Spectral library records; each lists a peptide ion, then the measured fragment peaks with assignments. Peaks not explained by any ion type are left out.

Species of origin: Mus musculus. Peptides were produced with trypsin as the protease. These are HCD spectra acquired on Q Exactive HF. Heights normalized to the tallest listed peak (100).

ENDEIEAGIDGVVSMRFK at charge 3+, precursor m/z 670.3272
(102.055 44) "a1" / (120.081 45) "F immonium" / (129.103 34) "y1-H2O" / (147.113 31) "y1" / (226.083 44) "b2-H2O"
(243.133 24) "internal-EI" / (245.077 47) "internal-DE" / (341.109 64) "b3-H2O" / (470.152 39) "b4-H2O" / (604.829 40) "y11++"
(640.347 64) "y12++" / (668.351 70) "y5" / (695.862 41) "y13-H2O++" / (704.867 66) "y13++" / (761.412 40) "y14++"
(767.423 100) "y6" / (923.513 65) "y8" / (1038.543 84) "y9" / (1208.646 30) "y11"
Estimated probability: 99%

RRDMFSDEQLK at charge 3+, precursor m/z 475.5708
(101.071 32) "Q immonium" / (102.056 22) "E immonium" / (104.053 28) "M immonium" / (120.081 30) "F immonium" / (129.102 96) "y1-H2O"
(130.086 66) "y1-NH3" / (147.113 100) "y1" / (214.622 34) "b3++" / (260.197 30) "y2" / (454.706 73) "b7++"
(517.299 11) "y4" / (519.227 59) "b8++" / (542.252 12) "b4-NH3" / (583.256 100) "b9++" / (625.798 27) "y10-H2O++"
(639.797 16) "b10++"
Estimated probability: 99%